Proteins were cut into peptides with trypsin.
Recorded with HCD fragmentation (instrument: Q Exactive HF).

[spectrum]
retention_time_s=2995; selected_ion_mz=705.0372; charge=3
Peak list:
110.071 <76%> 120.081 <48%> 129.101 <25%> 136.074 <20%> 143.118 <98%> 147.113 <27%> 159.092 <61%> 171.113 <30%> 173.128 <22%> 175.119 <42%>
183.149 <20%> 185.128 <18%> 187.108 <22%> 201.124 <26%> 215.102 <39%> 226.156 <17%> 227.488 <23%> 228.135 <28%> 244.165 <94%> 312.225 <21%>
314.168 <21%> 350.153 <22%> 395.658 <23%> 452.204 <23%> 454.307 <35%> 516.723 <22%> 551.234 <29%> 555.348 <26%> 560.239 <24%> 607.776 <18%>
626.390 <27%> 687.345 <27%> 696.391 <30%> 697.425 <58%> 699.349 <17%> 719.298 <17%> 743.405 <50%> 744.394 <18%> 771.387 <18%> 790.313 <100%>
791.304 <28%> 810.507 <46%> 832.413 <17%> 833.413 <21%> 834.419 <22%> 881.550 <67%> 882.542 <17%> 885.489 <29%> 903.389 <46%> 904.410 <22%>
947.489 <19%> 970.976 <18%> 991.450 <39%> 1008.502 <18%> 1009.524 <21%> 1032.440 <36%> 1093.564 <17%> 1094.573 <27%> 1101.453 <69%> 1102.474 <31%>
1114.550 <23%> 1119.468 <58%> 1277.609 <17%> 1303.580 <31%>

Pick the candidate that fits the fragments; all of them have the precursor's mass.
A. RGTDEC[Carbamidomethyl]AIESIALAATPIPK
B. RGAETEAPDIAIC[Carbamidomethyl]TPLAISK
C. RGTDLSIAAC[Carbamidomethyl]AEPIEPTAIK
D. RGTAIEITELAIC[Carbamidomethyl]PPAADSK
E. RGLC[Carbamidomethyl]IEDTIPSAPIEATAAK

RGTDEC[Carbamidomethyl]AIESIALAATPIPK, option A. b and y ions that find a matching peak: 17 for A, 1 for B, 3 for C, 1 for D and 1 for E.

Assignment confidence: 99%
Fragment assignments: 790.313 b7; 244.165 y2; 1101.453 b10-18; 881.550 y9; 1119.468 b10; 697.425 y7; 903.389 b8; 810.507 y8; 1032.440 b9; 454.307 y4; 1303.580 b12; 551.234 b10-18(2+); 626.390 y6; 147.113 y1; 555.348 y5; 201.124 internal SI; 129.101 y1-18; 560.239 b10(2+); 395.658 b7(2+); 452.204 b8(2+); 516.723 b9(2+); 173.128 internal SI-28; 314.168 internal AIE; 185.128 internal AI; 607.776 b11-18(2+); 699.349 precursor-17(3+); 226.156 y2-18